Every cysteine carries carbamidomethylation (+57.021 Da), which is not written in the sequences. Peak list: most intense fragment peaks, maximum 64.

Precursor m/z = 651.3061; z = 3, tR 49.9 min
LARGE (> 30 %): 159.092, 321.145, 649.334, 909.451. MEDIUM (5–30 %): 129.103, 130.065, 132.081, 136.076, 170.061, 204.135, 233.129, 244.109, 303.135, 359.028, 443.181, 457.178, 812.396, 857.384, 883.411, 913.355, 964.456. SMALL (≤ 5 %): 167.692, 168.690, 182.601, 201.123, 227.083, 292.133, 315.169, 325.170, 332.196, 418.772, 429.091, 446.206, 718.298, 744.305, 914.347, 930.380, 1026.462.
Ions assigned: y(2) at 204.135; y(3) at 332.196; y(6) at 649.334; y(6)^2 at 325.170; y(7) at 812.396; y(8) at 909.451; y(15)^2 at 883.411; b(2) at 244.109; b(7) at 930.380; y(1)-18 at 129.103; y(3)-17 at 315.169; b(7)-17 at 913.355; b(7)-17^2 at 457.178; int(PGYQ) at 446.206; Imm-Y at 136.076; Imm-W at 159.092
Suggested sequence: WGEYQEHLPYPGYQGK, 0.99
Bond coverage: 8 of 15
Termini: one end was not made by the enzyme
Order not shown by the fragments: E3-H7, P11-Y13, G15-K16

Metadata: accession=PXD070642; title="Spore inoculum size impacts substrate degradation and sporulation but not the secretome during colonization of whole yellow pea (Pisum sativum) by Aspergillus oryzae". The study's record names Lathyrus oleraceus and Aspergillus oryzae RIB40. Sample conditions: material: aqueous extract of colonized pea; time: 7 days; medium: whole yellow pea (solid-state fermentation). Digestion enzyme: trypsin. These spectra were measured on Orbitrap Exploris 480.